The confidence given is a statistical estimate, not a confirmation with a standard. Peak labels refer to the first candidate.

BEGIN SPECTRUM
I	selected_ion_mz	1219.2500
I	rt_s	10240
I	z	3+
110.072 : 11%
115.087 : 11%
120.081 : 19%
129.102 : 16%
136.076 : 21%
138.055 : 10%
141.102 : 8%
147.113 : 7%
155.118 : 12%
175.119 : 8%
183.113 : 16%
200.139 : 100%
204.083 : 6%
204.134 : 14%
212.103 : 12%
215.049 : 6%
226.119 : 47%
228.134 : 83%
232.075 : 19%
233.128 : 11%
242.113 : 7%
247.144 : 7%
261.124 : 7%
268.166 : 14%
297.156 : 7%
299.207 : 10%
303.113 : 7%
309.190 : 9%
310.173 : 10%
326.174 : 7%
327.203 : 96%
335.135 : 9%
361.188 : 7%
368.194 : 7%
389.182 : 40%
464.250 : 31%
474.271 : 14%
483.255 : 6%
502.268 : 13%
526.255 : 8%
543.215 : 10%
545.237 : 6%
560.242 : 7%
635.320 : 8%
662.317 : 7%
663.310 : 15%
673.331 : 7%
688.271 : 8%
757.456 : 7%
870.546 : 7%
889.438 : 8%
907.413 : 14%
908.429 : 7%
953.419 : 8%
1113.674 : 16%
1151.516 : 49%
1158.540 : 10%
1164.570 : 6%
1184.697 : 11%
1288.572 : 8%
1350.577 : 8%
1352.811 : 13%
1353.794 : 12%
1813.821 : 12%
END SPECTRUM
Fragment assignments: y1 +K = 147.113, y2 +G = 204.134, y4 +PY = 464.250, y9 = 953.419, y11 +PT = 1151.516, y12 +H = 1288.572, y17 = 1813.821, y17++ = 907.413, b2 +NL = 228.134, b3 +V = 327.203, b4 +F = 474.271, y1-H2O = 129.102, y6-NH3 = 662.317, b3-H2O = 309.190, b3-NH3 = 310.173, b9-H2O = 889.438, a2 = 200.139, a3 = 299.207, int NP = 212.103, int PQ = 226.119, int PY-CO = 233.128, int VF = 247.144, int PY = 261.124, int PLD = 326.174, int YGN = 335.135, int PQY = 389.182, int PQYL = 502.268, int PLDEAH = 663.310, imm(H) = 110.072, imm(F) = 120.081, imm(Y) = 136.076
Candidates, best first: {"NLVFSSSATVYGNPQYLPLDEAHPTGGC[Carbamidomethyl]TNPYGK picked at isotope +1": "75%", "NLVFSSSATVYGNPQ[Deamidated]YLPLDEAHPTGGC[Carbamidomethyl]TNPYGK": "10%"}
Neutral mass: 3654.728 Da (M+1 peak)

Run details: The specimen is from Homo sapiens. Recorded for this sample: material: primary fibroblasts; treatment: untreated control; extract: cytoplasmic fraction; method: LC-MS/MS data-dependent, Q Exactive, label-free. The digesting enzyme was trypsin. Frag. method: HCD.